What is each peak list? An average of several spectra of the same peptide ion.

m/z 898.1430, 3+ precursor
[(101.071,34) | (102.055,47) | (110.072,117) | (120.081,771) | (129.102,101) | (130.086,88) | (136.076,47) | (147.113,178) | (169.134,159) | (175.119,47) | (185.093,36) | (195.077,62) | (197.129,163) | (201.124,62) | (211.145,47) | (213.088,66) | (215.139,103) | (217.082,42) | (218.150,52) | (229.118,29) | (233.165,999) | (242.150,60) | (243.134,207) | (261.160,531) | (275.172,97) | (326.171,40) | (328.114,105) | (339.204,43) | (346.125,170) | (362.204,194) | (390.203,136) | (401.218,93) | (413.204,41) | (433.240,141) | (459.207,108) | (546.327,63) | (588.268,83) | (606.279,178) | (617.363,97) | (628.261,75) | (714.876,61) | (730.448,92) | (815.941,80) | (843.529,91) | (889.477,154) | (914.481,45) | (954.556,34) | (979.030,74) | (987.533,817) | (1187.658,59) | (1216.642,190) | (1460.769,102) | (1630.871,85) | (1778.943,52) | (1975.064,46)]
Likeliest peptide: FLETDIPVFGIC(cam)LGHQLLALASGAK with a sodium ion in place of a proton (+21.982 Da); the site is not settled
Probability: 99%
Alternatives: none close
Ions assigned:
101.071  imm(Q)
102.055  imm(E)
110.072  imm(H)
120.081  imm(F)
129.102  y1-H2O
130.086  y1-NH3
147.113  y1
169.134  internal PV-CO
197.129  internal PV
201.124  y2-NH3
211.145  internal IP
215.139  internal LE-CO
218.150  y2
233.165  a2
242.150  internal QL
243.134  internal LE
261.160  b2
275.172  y3
362.204  y4
390.203  b3
401.218  internal PVFG
433.240  y5
546.327  y6
617.363  y7
628.261  b5
730.448  y8
843.529  y9
954.556  y10-NH3
1216.642  y23(2+)

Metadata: The sample is from Escherichia coli. The peptide ions were fragmented by HCD.